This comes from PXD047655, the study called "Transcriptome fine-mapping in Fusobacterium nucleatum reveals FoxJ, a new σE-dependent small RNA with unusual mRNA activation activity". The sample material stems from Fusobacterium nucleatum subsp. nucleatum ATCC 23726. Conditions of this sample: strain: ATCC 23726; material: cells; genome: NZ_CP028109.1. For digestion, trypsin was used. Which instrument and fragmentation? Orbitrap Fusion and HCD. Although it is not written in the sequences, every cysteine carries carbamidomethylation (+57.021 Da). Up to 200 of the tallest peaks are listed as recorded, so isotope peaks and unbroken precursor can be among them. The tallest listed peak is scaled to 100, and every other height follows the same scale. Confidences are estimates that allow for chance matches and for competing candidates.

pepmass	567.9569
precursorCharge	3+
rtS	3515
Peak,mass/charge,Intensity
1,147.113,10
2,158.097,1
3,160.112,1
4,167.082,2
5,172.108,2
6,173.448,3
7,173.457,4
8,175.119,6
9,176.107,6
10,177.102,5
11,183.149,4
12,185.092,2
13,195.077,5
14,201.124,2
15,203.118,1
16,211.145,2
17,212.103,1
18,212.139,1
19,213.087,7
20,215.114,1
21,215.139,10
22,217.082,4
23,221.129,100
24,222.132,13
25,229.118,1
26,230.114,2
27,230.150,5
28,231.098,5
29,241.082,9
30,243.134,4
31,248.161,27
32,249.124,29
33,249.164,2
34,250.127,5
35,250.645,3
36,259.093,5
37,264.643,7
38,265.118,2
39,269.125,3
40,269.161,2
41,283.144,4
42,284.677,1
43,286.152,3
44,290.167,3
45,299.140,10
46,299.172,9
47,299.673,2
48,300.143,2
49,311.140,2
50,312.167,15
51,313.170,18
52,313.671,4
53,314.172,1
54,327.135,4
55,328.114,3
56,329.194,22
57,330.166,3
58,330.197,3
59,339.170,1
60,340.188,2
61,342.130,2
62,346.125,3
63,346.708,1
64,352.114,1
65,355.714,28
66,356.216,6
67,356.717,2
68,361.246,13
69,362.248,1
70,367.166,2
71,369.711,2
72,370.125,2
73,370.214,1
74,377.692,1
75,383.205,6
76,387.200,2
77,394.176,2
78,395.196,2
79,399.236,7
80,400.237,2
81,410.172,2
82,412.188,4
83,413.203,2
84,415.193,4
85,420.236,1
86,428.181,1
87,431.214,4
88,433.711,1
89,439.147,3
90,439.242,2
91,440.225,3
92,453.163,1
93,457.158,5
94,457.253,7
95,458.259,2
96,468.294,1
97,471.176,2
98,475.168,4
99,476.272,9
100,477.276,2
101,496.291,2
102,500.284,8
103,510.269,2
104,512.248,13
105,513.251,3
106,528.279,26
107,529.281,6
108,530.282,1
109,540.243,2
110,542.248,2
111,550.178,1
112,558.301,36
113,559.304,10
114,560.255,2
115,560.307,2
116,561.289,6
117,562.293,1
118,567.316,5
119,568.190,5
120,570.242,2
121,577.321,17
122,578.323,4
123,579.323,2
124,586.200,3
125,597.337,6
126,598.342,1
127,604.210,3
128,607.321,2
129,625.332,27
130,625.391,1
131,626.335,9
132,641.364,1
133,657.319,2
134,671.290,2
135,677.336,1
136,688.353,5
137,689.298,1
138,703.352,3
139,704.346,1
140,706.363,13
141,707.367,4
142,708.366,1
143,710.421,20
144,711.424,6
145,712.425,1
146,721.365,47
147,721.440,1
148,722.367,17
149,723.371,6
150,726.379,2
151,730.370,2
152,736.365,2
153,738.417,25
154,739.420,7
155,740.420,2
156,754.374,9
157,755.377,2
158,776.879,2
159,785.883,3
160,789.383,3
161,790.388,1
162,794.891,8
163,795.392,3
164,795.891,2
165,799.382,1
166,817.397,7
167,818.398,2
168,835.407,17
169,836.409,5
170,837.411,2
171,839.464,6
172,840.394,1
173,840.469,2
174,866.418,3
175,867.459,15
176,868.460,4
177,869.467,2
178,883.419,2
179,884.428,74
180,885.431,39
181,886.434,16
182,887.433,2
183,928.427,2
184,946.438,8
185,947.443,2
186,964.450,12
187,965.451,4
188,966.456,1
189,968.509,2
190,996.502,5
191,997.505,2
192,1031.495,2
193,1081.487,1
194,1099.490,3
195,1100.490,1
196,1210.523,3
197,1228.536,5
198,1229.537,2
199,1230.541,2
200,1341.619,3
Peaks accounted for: 147.113 y1 | 248.161 y2 | 361.246 y3 | 476.272 y4 | 577.321 y5 | 706.363 y6 | 835.407 y7 | 964.450 y8 | 730.370 y12++ | 794.891 y13++ | 243.134 b2 | 399.236 b3 | 528.279 b4 | 264.643 b4++ | 625.332 b5 | 313.170 b5++ | 738.417 b6 | 369.711 b6++ | 867.459 b7 | 996.502 b8 | 1341.619 b11 | 230.150 y2-H2O | 458.259 y4-H2O | 688.353 y6-H2O | 817.397 y7-H2O | 946.438 y8-H2O | 721.365 y12-H2O++ | 785.883 y13-H2O++ | 510.269 b4-H2O | 607.321 b5-H2O | 215.139 a2 | 500.284 a4 | 597.337 a5 | 710.421 a6 | 839.464 a7 | 968.509 a8 | 328.114 int(ETD-H2O) | 330.166 int(TDI) | 340.188 int(EPL) | 346.125 int(ETD) | 383.205 int(REP) | 415.193 int(ERE) | 431.214 int(TDIT) | 475.168 int(EETD) | 496.291 int(REPL) | 512.248 int(EREP) | 249.164 y2 isotope | 313.671 b5++ isotope | 314.172 b5++ 2nd isotope | 362.248 y3 isotope | 370.214 b6++ isotope | 400.237 b3 isotope | 477.276 y4 isotope | 513.251 int(EREP) isotope | 529.281 b4 isotope | 530.282 b4 2nd isotope | 578.323 y5 isotope | 579.323 y5 2nd isotope | 598.342 a5 isotope | 626.335 b5 isotope | 707.367 y6 isotope | 708.366 y6 2nd isotope | 711.424 a6 isotope | 712.425 a6 2nd isotope | 739.420 b6 isotope | 740.420 b6 2nd isotope | 795.392 y13++ isotope | 795.891 y13++ 2nd isotope | 818.398 y7-H2O isotope | 836.409 y7 isotope | 837.411 y7 2nd isotope | 840.469 a7 isotope | 868.460 b7 isotope | 869.467 b7 2nd isotope | 947.443 y8-H2O isotope | 965.451 y8 isotope | 966.456 y8 2nd isotope | 997.505 b8 isotope
Ranked matches:
1. IEREPLEEETDITK | secure
Modified residues: none; Molecular formula: C72H120N18O29; Calculated monoisotopic mass: 1700.8469 Da; Precursor error: +1.2 ppm; Matched intensity: 43%; Backbone bonds with an ion: 13 of 13; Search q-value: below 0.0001; Protein match: GTPase Obg (obg, Q8RHS8); Species: Fusobacterium nucleatum; Neutral mass: 1700.849 Da; Order not shown by the fragments: none
Probably mixed in: TFYYTQPGR/2 at m/z 566.78, with 175.119 y1 | 249.124 b2 | 329.194 y3 | 412.188 b3 | 457.253 y4 | 558.301 y5 | 884.428 y7 | 1031.495 y8